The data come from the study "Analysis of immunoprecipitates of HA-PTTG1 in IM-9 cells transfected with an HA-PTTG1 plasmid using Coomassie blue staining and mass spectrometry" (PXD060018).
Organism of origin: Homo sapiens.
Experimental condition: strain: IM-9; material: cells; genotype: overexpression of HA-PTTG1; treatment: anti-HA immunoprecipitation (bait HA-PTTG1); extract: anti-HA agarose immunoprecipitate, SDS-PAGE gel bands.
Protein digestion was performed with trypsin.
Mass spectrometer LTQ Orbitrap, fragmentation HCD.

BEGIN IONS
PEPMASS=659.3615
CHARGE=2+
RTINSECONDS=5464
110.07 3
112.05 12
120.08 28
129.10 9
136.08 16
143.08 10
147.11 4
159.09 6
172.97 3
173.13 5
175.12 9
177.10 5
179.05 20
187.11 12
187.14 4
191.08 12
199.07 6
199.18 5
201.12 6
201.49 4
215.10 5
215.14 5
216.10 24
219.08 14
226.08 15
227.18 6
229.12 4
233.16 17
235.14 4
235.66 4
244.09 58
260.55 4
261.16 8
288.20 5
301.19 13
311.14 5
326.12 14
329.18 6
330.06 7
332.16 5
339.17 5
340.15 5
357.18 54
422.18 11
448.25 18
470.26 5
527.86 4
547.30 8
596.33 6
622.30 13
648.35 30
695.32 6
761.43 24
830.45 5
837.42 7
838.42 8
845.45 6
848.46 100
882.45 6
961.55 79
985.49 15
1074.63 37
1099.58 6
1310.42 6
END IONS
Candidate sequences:
1) NELLSLTC(+57.02)LVR, 99%
Chemical formula: C56H100N16O18S
Calculated monoisotopic mass: 1316.7122 Da
Backbone bonds with an ion: 7 of 10
Measured neutral mass: 1316.708 Da
Interpreted peaks: [(173.13, "int LS-CO"), (175.12, "y1"), (187.14, "int LT-CO"), (199.18, "int LL-CO"), (201.12, "int LS"), (215.14, "int LT"), (216.10, "a2"), (226.08, "b2-H2O"), (227.18, "int LL"), (244.09, "b2"), (329.18, "a3"), (339.17, "b3-H2O"), (340.15, "b3-NH3"), (357.18, "b3"), (470.26, "b4"), (547.30, "y4"), (648.35, "y5"), (761.43, "y6"), (830.45, "y7-H2O"), (848.46, "y7"), (961.55, "y8"), (1074.63, "y9")]